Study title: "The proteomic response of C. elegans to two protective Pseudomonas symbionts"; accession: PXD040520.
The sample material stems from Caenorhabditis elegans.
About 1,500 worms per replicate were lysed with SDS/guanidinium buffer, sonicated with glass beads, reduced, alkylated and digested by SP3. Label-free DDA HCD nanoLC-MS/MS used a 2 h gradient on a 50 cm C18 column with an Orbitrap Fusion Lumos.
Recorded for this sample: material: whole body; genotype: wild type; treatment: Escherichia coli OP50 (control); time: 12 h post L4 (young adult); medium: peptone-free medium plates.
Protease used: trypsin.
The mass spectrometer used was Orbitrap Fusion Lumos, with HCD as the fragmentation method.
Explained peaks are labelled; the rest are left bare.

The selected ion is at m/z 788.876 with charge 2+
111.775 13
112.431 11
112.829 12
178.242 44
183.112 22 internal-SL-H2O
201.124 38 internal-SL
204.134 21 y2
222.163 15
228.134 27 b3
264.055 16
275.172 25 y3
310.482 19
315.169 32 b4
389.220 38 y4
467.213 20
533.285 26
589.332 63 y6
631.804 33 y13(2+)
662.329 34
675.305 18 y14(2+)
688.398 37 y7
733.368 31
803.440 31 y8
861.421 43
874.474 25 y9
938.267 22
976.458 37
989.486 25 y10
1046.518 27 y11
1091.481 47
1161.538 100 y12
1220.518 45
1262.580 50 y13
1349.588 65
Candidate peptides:
  AGVSTN(deam)GDADVSLNAGK (near certain)
Calculated mass: 1575.7376 Da | Intensity explained: 55% | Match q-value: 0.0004 | Protein: SAM50-like protein gop-3 (gop-3, P46576) | Protein positions: 107-123 | Organism: Caenorhabditis elegans | Precursor neutral mass: 1575.737 Da | Residues the ladder does not order: A1-V3, S12-L13, G16-K17